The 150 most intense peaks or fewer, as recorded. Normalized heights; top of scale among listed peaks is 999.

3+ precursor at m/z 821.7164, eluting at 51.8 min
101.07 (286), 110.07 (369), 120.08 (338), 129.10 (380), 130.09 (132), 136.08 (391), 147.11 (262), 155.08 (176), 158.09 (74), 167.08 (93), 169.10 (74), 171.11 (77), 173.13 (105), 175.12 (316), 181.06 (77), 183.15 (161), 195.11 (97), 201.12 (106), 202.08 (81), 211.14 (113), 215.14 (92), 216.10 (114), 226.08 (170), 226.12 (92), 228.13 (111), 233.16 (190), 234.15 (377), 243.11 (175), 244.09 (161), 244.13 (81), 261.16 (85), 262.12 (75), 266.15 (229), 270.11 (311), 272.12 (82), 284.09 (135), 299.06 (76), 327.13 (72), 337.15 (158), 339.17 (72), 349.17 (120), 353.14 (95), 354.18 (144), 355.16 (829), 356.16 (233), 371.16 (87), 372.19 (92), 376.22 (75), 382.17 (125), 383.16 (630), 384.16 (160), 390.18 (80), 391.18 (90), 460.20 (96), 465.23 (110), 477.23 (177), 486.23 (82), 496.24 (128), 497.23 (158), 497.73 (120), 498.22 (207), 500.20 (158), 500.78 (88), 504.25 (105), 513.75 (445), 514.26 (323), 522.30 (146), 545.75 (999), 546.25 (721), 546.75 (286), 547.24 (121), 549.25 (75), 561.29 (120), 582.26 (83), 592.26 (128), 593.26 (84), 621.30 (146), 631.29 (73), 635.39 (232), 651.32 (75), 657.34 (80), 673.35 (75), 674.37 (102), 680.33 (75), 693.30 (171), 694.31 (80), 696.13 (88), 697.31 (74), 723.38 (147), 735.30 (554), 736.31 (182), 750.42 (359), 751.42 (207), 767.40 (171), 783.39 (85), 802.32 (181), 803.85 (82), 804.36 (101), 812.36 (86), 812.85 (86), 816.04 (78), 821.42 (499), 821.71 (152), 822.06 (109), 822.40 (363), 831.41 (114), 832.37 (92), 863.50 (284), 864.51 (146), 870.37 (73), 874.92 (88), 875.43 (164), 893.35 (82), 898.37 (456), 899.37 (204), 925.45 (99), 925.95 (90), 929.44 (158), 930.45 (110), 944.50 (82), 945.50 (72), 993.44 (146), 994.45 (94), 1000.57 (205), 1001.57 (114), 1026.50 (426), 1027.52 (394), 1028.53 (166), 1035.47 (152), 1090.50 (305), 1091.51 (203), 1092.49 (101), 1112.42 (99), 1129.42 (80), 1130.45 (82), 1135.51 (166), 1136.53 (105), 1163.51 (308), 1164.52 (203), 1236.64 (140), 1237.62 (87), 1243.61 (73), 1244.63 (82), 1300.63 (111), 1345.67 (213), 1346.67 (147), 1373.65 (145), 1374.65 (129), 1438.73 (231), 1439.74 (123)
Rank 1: PGDTENTSTDTTNEHIDLALYR (confidence 0.99)
Modified residues: none | Monoisotopic mass: 2462.1197 Da | Explained intensity: 18% | Cleavages seen: 14 of 21 | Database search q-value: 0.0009 | Measured neutral mass: 2462.127 Da
Peaks accounted for: 110.07 [H immonium]; 136.08 [Y immonium]; 155.08 [b2]; 158.09 [y1-NH3]; 175.12 [y1]; 270.11 [b3]; 353.14 [b4-H2O]; 371.16 [b4]; 500.20 [b5]; 500.78 [y8++]; 522.30 [y4]; 635.39 [y5]; 723.38 [y12++]; 750.42 [y6]; 751.42 [y6 13C]; 802.32 [b8]; 816.04 [parent-NH3+++]; 821.71 [parent+++]; 831.41 [y14++]; 863.50 [y7]; 864.51 [y7 13C]; 874.92 [y15++]; 925.45 [y16++]; 925.95 [y16++ 13C]; 1000.57 [y8]; 1001.57 [y8 13C]
Looks chimeric with: GRGGYEDYPPAPLPPQM(ox)PYGER [z=3] - 621.30 [y5]; 735.30 [b7]; 898.37 [b8]; 993.44 [y8]; 1090.50 [y9]; 1163.51 [b11]; 1300.63 [y11]; 1373.65 [b13]

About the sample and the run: Sample origin: Drosophila melanogaster. Digest: trypsin. Peptides were fragmented with HCD and the spectra were recorded on Q Exactive.